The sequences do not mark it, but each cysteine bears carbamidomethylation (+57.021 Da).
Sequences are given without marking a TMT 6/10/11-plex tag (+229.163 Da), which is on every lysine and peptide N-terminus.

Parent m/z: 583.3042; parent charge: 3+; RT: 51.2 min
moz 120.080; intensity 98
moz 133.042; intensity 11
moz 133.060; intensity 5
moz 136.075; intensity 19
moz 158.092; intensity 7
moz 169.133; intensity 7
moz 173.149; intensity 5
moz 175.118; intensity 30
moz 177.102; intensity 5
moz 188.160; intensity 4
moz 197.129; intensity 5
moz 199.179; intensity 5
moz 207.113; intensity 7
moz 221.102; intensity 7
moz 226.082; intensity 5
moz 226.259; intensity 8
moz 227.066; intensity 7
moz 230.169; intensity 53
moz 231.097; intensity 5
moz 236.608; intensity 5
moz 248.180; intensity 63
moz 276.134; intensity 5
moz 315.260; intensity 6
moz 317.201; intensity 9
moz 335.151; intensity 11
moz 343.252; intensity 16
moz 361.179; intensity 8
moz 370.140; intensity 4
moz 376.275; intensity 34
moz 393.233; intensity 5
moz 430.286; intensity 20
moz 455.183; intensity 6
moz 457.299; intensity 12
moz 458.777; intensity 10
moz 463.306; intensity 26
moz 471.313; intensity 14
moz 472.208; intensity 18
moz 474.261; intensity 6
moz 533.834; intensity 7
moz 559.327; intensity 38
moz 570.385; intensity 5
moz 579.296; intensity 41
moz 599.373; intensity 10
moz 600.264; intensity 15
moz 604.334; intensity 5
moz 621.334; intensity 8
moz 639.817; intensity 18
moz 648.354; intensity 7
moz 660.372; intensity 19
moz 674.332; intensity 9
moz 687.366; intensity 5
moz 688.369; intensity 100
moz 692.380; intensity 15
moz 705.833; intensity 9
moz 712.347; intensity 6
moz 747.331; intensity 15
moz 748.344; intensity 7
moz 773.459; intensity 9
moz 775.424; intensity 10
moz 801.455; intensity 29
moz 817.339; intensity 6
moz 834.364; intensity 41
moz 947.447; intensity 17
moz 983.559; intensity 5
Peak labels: y1 +R (175.118), y2 +C (335.151), y3 +H (472.208), y3 2+ (236.608), y4 +Q (600.264), y5 +F (747.331), y6 +S (834.364), y7 +L (947.447), b1 +S (317.201), b2 +I (430.286), b3 +E (559.327), b4 +E (688.369), b5 +I (801.455), y1-NH3 (158.092), y3-NH3 (455.183), y6-NH3 (817.339), b7-H2O (983.559), a4 (660.372), a5 (773.459), int. FQ (276.134), imm F (120.080), imm C(cam) (133.042), whole tag (230.169)
Matches: {"SIEEILSFQHCR": "secure"}
Modifications: only the fixed ones | Chemical formula: C73[13C]4H123N20[15N]O23S | Monoisotopic mass: 1746.8926 Da | Intensity explained: 55% | Bond coverage: 11 of 11 | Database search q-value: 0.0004 | Source protein: Volume-regulated anion channel subunit LRRC8E (LRRC8E, Q6NSJ5) | Protein positions: 619-630

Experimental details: Derived from Homo sapiens. Recorded for this sample: strain: SaOS-2; material: osteosarcoma cells; tmt mix: MST4 overexpression and empty vector control, three replicates each. Peptides were generated by digestion with trypsin. Fragmentation was carried out by HCD, with Orbitrap Fusion as the instrument.